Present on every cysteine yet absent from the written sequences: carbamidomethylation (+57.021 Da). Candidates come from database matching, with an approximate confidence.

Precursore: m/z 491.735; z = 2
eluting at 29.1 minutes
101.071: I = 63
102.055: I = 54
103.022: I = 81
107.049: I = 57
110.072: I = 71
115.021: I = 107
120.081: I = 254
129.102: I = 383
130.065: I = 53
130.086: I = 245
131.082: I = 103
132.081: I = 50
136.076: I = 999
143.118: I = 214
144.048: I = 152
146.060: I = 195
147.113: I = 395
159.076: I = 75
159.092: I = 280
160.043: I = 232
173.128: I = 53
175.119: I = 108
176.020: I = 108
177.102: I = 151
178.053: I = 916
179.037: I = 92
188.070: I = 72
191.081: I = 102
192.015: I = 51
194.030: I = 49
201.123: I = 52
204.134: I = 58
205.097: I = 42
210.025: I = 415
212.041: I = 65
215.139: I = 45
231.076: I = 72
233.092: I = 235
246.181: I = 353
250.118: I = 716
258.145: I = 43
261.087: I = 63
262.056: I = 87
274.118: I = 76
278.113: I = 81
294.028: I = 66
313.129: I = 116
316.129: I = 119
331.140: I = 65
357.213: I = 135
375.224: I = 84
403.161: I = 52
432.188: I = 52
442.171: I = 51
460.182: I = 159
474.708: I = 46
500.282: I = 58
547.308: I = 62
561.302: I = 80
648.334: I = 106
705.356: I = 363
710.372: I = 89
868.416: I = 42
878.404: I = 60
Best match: NYGSWEVK
Confidence in the match: firm, 99%
PTMs: none
Monoisotopic mass: 981.4556 Da
Explained intensity: 48%
Bonds covered: 7 of 7
Order not shown by the fragments: none
Fragment assignments: 136.076 is imm. Y | 250.118 is a2 | 147.113 is y1 | 129.102 is y1-H2O | 705.356 is y6 | 246.181 is y2 | 159.092 is imm. W | 130.086 is y1-NH3 | 460.182 is internal GSWE | 357.213 is y3-H2O | 313.129 is internal GSW-H2O | 648.334 is y5 | 375.224 is y3 | 278.113 is b2 | 561.302 is y4 | 331.140 is internal GSW | 261.087 is b2-NH3 | 102.055 is imm. E | 403.161 is internal SWE | 868.416 is y7

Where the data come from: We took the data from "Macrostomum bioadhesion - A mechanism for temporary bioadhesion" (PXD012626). Source organism: Macrostomum lignano. Protease for the digest: trypsin. Instrument: Q Exactive, HCD.